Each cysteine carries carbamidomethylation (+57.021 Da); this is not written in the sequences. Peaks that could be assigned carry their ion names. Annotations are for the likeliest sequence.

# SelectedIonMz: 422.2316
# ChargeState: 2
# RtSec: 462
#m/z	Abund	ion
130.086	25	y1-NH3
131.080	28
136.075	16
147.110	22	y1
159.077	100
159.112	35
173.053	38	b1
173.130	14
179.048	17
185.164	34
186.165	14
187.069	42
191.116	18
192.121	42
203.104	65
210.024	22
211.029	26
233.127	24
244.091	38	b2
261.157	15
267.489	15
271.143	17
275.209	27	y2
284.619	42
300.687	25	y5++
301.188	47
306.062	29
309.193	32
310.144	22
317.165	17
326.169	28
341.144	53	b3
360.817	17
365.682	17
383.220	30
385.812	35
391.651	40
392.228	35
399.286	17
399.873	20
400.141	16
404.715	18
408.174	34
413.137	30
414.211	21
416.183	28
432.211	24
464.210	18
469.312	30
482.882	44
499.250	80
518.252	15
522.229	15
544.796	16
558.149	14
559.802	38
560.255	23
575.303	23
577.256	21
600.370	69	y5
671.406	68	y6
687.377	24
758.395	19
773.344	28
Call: (+43.01)-EAPIDKK (confidence 0.90)
Molecular formula: C36H62N10O13; Error: -1.3 ppm; Intensity explained: 19%; Precursor neutral mass: 842.449 Da; Order not fixed by the main ion series: I4-D5

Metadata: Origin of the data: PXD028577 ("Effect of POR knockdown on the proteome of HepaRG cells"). In terms of species, the sample is from Homo sapiens. Conditions of this sample: strain: HepaRG; material: differentiated HepaRG cells. Digestion: trypsin. The mass spectrometer was 6550 iFunnel Q-TOF LC/MS.